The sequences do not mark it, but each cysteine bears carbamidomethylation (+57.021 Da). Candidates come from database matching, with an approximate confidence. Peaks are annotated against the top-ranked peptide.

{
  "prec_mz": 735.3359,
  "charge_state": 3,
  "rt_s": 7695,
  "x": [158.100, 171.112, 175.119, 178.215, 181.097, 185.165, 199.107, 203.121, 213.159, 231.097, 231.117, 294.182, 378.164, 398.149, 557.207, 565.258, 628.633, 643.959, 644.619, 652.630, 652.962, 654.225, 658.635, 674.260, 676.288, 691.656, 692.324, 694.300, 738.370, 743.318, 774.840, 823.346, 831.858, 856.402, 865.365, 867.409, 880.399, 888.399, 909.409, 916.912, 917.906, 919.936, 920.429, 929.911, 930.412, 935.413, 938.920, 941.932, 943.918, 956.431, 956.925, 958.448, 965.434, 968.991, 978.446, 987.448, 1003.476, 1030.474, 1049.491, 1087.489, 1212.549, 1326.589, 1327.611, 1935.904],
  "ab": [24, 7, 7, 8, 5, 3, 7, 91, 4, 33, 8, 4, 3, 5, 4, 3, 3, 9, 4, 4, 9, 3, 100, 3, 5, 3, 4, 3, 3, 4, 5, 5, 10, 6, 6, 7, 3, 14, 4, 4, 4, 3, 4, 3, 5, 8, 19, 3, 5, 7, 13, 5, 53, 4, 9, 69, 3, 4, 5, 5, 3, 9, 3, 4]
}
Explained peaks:
- y2, 294.18
- y6, 738.37
- y7, 867.41
- y8, 1030.47
- y9, 1087.49
- y17 3+, 692.32
- b3, 398.15
- b6, 743.32
- b7, 856.40
- b8, 1003.48
First choice: EHMPTFLFNGYEDLDTFK (90%)
Modifications: none
Formula: C102H142N22O31S
Calculated mass: 2202.9932 Da
Intensity explained: 7%
Order taken from the database: H2-M3, P4-F6, D13-T16, F17-K18

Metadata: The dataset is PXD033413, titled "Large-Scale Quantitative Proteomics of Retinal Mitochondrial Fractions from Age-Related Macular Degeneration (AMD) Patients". The sample analysed here came from Homo sapiens. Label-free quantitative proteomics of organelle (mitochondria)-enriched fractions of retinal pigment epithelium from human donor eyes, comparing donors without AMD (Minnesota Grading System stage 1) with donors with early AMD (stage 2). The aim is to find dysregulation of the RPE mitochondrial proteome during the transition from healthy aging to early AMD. The sample: material: retinal pigment epithelium, organelle-enriched fraction; clinical group: early AMD (Minnesota Grading System stage 2). The proteins were cleaved with trypsin. Source instrument: Orbitrap Fusion Lumos.